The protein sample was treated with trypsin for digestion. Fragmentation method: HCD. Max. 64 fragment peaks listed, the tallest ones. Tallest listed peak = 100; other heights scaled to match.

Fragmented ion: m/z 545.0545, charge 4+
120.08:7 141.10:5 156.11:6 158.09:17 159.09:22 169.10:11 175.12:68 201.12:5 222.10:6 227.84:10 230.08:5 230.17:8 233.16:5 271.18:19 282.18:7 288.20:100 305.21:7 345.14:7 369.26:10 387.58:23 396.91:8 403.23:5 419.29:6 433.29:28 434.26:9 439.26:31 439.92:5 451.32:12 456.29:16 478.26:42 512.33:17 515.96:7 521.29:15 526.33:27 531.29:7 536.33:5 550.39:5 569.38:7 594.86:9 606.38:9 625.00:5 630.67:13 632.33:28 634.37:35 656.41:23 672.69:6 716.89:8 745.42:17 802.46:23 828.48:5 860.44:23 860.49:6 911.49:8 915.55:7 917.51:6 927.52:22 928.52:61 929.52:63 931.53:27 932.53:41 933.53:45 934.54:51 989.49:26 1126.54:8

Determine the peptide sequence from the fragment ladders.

Precursor at m/z 545.0545 and 4+, hence neutral mass 2176.189 Da.

For the y series, read from the C-terminus and start from water plus a proton (19.018):
y1 175.12: +156.10 = R
y2 288.20: +113.08 = L/I
y3 403.23: +115.03 = D
y4 531.29: +128.06 = Q
y5 632.33: +101.04 = T
y6 745.42: +113.09 = L/I
y7 860.44: +115.02 = D
y8 989.49: +129.05 = E
y9 1126.54: +137.05 = H
MH+ exceeds the last y ion by 1050.66, corresponding to a stretch of undetermined residues

Result: {1050.66}HEDLTQDLR, incomplete where a mass is shown. I and L are not distinguished.

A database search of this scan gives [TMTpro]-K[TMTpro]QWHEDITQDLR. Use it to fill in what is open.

[TMTpro]-K[TMTpro]QW weighs 1050.647, for the gap of 1050.66.
Whole peptide: calculated 2176.189 Da, measured 2176.189.

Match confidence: secure
Fragment ions:
y_1-NH3 158.09
Imm-W 159.09
y_1 175.12
y_2-NH3 271.18
y_2 288.20
intact tag 305.21
internal-TQD 345.14
b_1++ 369.26
b_4+++ 396.91
y_3 403.23
b_2++ 433.29
b_5+++ 439.92
b_6+++ 478.26
b_7+++ 515.96
b_3++ 526.33
y_4 531.29
b_4++ 594.86
b_10+++ 630.67
y_5 632.33
b_6++ 716.89
y_6 745.42
y_7 860.44
y_8 989.49
y_9 1126.54